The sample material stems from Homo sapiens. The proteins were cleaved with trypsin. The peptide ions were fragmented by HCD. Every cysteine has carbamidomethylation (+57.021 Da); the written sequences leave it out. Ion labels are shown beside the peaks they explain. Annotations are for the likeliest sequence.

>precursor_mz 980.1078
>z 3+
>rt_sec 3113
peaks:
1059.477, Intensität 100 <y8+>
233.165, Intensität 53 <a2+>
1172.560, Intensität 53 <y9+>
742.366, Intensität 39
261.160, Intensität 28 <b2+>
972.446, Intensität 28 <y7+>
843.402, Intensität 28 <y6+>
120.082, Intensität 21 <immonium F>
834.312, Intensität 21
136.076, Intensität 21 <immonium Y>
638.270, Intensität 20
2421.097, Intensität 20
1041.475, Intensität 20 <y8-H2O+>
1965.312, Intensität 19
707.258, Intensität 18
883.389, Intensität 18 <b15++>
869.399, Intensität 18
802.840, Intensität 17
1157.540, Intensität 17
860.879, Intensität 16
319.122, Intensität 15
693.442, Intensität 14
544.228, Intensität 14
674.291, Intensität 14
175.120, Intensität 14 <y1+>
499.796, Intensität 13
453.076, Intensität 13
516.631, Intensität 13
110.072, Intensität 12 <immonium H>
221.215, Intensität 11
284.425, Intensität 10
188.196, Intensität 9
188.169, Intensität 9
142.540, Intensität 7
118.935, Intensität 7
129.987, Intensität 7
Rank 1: LFEGENEHLSSMNNYLSETYQEFR with an M+1 precursor (85%) / something unlisted (15%)
Calculated monoisotopic mass: 2936.2923 Da; Cleavages seen: 6 of 23